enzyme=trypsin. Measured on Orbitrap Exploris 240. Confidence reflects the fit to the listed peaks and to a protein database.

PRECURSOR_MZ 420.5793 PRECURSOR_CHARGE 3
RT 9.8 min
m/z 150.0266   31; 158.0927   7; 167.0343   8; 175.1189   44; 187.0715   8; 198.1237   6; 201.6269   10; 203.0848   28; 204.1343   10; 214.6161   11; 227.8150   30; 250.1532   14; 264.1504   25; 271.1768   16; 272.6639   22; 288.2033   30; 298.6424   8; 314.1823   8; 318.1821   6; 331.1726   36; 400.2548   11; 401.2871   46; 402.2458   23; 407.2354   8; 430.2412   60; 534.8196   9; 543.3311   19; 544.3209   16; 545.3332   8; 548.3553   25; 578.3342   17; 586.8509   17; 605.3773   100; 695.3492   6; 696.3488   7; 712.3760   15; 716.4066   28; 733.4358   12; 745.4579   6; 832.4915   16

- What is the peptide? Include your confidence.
  SSRVPQGFILR, near certain

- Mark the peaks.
  175.1189: y1 | 288.2033: y2 | 401.2871: y3 | 548.3553: y4 | 605.3773: y5 | 733.4358: y6 | 543.3311: y9(2+) | 586.8509: y10(2+) | 331.1726: b3 | 430.2412: b4 | 264.1504: b5(2+) | 712.3760: b7 | 158.0927: y1-NH3 | 271.1768: y2-NH3 | 716.4066: y6-NH3 | 407.2354: y7-NH3(2+) | 534.8196: y9-NH3(2+) | 578.3342: y10-NH3(2+) | 695.3492: b7-NH3 | 402.2458: a4 | 318.1821: internal GFI